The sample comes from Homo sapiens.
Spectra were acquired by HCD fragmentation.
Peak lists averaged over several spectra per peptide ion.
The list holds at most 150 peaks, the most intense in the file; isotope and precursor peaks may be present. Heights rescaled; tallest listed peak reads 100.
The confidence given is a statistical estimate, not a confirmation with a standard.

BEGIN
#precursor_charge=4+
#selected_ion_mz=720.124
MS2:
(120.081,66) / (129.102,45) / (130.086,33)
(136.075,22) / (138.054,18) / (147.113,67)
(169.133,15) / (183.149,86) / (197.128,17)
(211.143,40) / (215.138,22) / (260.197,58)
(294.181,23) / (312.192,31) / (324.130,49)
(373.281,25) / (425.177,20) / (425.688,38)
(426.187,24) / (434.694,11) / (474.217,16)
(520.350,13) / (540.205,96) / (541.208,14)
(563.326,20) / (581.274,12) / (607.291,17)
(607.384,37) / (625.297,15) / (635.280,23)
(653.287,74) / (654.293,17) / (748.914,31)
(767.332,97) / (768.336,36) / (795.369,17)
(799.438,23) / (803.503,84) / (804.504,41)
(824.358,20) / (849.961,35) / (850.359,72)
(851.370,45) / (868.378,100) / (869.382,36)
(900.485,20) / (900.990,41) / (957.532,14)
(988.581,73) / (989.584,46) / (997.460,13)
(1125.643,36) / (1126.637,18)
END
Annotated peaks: y1 (147.113), y2 (260.197), y3 (373.281), y4 (520.350), y5 (607.384), y7 (803.503), y9 (988.581), y10 (1125.643), y10++ (563.326), y14++ (748.914), y15++ (799.438), y16++ (849.961), y17++ (900.485), b3 (324.130), b4 (425.177), b5 (540.205), b6 (653.287), b7 (767.332), b8 (868.378), b8++ (434.694), y1-H2O (129.102), y1-NH3 (130.086), b6-H2O (635.280), b8-H2O++ (425.688), b9-H2O++ (474.217), a6 (625.297), int(PV-CO) (169.133), int(PL-CO) (183.149), int(PV) (197.128), int(PL) (211.143), int(LT) (215.138), int(TPL-H2O) (294.181), int(TPL) (312.192), immonium F (120.081), b8-H2O++ 13C (426.187), b5 13C (541.208), b6 13C (654.293), b7 13C (768.336), y7 13C (804.504), b8 13C (869.382), y17++ 13C (900.990), y9 13C (989.584), y10 13C (1126.637)
Suggested sequence: DAHTDINTPLTTTSGNLHGQPVSFLLK (0.99)
Elemental formula: C126H201N35O42
Calculated mass: 2876.4668 Da
Intensity explained: 87%
Bonds covered: 18 of 26
From protein: Arginase-1 (ARG1, P05089)
Residues: 124-150
Species: Homo sapiens
Order not shown by the fragments: D1-H3, P9-L10, S14-L17, G19-Q20, P21-V22